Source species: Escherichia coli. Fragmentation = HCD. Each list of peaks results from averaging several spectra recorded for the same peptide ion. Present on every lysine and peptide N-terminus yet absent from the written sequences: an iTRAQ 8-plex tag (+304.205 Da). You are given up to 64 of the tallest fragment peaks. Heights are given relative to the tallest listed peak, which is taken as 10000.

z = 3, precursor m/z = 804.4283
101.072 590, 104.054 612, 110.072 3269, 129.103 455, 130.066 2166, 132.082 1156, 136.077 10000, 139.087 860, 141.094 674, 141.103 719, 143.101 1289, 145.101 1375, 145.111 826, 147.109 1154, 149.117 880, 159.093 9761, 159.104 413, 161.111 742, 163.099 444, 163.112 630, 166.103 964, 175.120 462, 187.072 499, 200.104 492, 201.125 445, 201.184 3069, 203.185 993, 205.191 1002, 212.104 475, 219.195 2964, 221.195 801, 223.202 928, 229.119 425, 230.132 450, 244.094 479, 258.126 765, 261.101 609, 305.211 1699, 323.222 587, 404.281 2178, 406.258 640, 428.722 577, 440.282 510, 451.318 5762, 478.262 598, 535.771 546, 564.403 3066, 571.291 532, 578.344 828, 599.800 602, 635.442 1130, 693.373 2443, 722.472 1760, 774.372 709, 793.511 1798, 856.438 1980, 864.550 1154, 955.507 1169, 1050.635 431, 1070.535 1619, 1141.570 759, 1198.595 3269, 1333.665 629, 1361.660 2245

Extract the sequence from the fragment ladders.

Precursor: m/z 804.4283; charge: 3+; neutral mass: 2410.263 Da.

y ions read from the C-terminal end; the starting point is water plus a proton (19.018):
y1 451.318: +432.300 = K(+304.21)
y2 564.403: +113.085 = L/I
y3 635.442: +71.039 = A
y4 722.472: +87.030 = S
y5 793.511: +71.039 = A
y6 864.550: +71.039 = A
y7 1050.635: +186.085 = W
The last y ion falls 1360.64 short of MH+, which corresponds to a stretch that the mass alone does not identify

Take a proton (1.007) as the start and read the b series from the N-terminus:
b1 406.258: +405.251 = T with the terminal +304.21
b3 578.344: +172.086 = a gap that could be A + T
b4 693.373: +115.029 = D
b5 856.438: +163.065 = Y
b6 955.507: +99.069 = V
b7 1070.535: +115.028 = D
b8 1141.570: +71.035 = A
b9 1198.595: +57.025 = G
b10 1361.660: +163.065 = Y

These steps get as far as T{172.086}DYVDAGYWAASALK, leaving the gaps open. L = Leu or Ile.

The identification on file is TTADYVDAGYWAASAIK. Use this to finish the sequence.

- TA: calculated 172.085, observed 172.086
Peptide mass: 2410.263 Da (calculated).

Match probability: 0.99
Explained peaks:
* 136.077 = immonium Y
* 159.093 = immonium W
* 187.072 = internal AD
* 230.132 = internal WA-CO
* 244.094 = internal DAG
* 258.126 = internal WA
* 305.211 = tag ion
* 406.258 = b1
* 451.318 = y1
* 564.403 = y2
* 578.344 = b3
* 635.442 = y3
* 693.373 = b4
* 722.472 = y4
* 793.511 = y5
* 856.438 = b5
* 864.550 = y6
* 955.507 = b6
* 1050.635 = y7
* 1070.535 = b7
* 1141.570 = b8
* 1198.595 = b9
* 1333.665 = a10
* 1361.660 = b10